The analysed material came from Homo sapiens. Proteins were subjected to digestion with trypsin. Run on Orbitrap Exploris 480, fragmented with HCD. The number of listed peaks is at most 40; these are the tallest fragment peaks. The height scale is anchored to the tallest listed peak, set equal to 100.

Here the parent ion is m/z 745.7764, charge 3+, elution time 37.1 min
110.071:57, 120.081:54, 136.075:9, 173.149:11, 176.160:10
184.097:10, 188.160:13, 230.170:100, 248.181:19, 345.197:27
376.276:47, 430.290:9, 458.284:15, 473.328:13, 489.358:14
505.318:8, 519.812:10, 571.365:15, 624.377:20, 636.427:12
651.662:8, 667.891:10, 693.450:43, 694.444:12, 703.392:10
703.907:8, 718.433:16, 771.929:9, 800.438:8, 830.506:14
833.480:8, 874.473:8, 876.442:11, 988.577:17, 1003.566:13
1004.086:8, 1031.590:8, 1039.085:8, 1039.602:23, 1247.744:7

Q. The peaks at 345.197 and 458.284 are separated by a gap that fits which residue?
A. Between the peaks lies a gap of 113.087, matching leucine or isoleucine (L/I), for which the residue mass is 113.084.

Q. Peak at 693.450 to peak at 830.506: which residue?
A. gap=137.056; residue=histidine (H); residue mass=137.059

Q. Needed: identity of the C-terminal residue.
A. Lysine (K).

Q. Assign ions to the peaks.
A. 376.28 [y1], 489.36 [y2], 636.43 [y3], 693.45 [y4], 830.51 [y5], 988.58 [y7], 345.20 [b1], 458.28 [b2], 571.37 [b3], 718.43 [b4], 1247.74 [b6], 624.38 [b6^2], 667.89 [b7^2], 771.93 [b9^2], 800.44 [b10^2], 430.29 [a2], 110.07 [imm(H)], 120.08 [imm(F)], 230.17 [tag ion]

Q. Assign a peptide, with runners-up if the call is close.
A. [TMT6plex]-DLLFK[TMT6plex]D[Carbamidomethyl]SAHGFLK[TMT6plex] (confidence 90%)

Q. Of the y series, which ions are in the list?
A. y1, y2, y3, y4, y5 and y7.

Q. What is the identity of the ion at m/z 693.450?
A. m/z 693.450 is assigned as y4, that is, the last 4 residues (GFLK), charge 1+.